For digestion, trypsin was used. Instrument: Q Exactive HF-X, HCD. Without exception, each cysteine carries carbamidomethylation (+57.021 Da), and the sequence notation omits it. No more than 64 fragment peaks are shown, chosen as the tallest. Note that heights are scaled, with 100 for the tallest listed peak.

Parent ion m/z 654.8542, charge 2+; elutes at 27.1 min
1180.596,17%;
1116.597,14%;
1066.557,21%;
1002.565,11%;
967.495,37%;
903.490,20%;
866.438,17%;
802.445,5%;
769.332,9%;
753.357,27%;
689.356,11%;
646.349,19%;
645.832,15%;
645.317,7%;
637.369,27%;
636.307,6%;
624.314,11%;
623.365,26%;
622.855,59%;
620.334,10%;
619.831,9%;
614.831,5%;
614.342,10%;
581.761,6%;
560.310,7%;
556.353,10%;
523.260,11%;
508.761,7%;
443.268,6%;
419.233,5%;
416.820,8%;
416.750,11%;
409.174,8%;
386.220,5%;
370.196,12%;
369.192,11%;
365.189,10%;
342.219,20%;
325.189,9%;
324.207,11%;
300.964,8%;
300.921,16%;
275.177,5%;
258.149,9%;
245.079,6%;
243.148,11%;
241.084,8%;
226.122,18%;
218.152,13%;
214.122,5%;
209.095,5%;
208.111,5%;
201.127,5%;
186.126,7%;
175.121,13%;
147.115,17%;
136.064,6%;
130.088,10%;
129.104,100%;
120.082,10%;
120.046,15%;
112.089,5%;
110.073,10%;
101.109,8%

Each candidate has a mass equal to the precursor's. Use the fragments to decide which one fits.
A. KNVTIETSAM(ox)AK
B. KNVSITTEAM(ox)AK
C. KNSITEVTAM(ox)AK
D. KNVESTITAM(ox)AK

The answer is A. Matched b and y ions stand at 14 for A, 8 for B, 8 for C and 8 for D.

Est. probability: 0.99
Ions assigned: 101.109 a1, 129.104 y1-18, 130.088 y1-17, 147.115 y1, 201.127 y2-17, 218.152 y2, 226.122 b2-17, 243.148 b2, 324.207 b3-18, 325.189 b3-17, 342.219 b3, 365.189 y3, 443.268 b4, 523.260 y5, 556.353 b5, 560.310 y6-64, 622.855 precursor-64^2, 624.314 y6, 646.349 precursor-17^2, 689.356 y7-64, 753.357 y7, 802.445 y8-64, 866.438 y8, 903.490 y9-64, 967.495 y9, 1002.565 y10-64, 1066.557 y10, 1180.596 y11